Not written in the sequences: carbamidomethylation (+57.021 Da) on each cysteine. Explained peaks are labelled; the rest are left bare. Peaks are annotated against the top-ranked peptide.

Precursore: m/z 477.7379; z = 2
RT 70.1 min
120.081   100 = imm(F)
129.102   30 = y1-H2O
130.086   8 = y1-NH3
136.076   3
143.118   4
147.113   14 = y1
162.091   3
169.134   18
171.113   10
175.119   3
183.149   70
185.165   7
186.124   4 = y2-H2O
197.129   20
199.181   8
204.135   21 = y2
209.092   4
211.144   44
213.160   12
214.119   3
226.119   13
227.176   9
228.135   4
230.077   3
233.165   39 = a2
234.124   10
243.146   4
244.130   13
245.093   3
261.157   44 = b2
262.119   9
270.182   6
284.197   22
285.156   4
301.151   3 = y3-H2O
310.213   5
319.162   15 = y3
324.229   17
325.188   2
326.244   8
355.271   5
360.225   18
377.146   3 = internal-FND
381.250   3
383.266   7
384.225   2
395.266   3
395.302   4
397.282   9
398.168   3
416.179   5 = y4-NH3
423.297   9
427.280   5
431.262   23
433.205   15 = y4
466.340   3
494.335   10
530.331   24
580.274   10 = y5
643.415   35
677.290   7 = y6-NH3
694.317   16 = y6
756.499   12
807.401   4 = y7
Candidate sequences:
  FLNFNDGK, 99%
PTMs: none
Calculated mass: 953.4607 Da
Mass error: +0.6 ppm
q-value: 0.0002
From protein: Riboflavin biosynthesis protein RibD (ribD, D5RAX3)
Residues: 240-247
Observed mass: 953.461 Da
Likely also present: VPIIVAVNK, charge 2, m/z 476.81; its peaks: 197.13 b2 | 310.21 b3 | 360.23 y3 | 423.30 b4 | 431.26 y4 | 530.33 y5 | 643.42 y6 | 756.50 y7

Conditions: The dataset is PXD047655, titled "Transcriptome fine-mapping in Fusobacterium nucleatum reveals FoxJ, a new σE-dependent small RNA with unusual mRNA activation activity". The origin of the sample is Fusobacterium nucleatum subsp. nucleatum ATCC 23726. The sample: strain: ATCC 23726; material: cells; genome: NZ_CP028109.1. Digestion protease: trypsin. For these measurements the instrument was Orbitrap Fusion and fragmentation was done by HCD.